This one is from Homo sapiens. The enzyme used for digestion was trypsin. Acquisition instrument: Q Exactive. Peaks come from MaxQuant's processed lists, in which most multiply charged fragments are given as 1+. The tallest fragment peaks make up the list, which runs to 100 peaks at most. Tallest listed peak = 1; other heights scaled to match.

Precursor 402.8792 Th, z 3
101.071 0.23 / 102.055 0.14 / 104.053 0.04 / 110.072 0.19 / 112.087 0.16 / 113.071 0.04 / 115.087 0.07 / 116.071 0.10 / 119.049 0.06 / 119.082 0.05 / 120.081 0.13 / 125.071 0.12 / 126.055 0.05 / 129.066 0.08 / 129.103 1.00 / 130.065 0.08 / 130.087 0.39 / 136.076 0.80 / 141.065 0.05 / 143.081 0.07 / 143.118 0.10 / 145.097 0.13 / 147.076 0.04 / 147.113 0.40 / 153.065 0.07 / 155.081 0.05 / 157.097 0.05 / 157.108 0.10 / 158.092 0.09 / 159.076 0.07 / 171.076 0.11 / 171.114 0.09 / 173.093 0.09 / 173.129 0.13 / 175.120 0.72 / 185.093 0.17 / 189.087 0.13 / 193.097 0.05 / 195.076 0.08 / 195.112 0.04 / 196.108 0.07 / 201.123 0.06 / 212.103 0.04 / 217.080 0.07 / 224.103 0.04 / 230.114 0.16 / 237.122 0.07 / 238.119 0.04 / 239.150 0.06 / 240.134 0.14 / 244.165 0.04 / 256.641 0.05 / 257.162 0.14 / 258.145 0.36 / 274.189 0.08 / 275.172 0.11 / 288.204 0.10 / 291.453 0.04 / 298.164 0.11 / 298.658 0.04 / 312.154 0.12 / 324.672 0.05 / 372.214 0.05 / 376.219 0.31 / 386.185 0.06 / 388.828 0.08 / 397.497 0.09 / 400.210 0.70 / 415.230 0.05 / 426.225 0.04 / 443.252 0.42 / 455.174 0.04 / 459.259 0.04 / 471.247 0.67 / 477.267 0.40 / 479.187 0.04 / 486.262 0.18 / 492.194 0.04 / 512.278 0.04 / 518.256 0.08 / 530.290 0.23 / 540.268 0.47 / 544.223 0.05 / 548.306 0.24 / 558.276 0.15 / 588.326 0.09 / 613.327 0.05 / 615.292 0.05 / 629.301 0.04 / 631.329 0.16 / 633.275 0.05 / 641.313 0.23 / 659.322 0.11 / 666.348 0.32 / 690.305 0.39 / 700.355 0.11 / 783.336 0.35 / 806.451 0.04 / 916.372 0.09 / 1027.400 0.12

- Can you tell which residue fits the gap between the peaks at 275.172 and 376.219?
  The difference is 101.047, which corresponds to threonine (T), residue mass 101.048.

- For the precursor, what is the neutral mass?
  First m/z − 1.00728, then × 3: 1205.616 Da.

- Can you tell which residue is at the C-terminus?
  K (lysine).

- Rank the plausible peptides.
  RWGASTATTQK (99%)

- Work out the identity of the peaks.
  129.103 is y1-H2O, 400.210 is b3, 471.247 is b4, 540.268 is b5-H2O, 443.252 is a4, 477.267 is y4, 147.113 is y1, 130.087 is y1-NH3, 258.145 is y2-NH3, 376.219 is y3, 548.306 is y5, 530.290 is y5-H2O, 641.313 is b6-H2O, 101.071 is Imm-Q, 112.087 is Imm-R-NH3, 631.329 is a6, 558.276 is b5, 257.162 is y2-H2O, 659.322 is b6, 275.172 is y2, 372.214 is a3, 459.259 is y4-H2O

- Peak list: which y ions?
  y1, y2, y3, y4 and y5.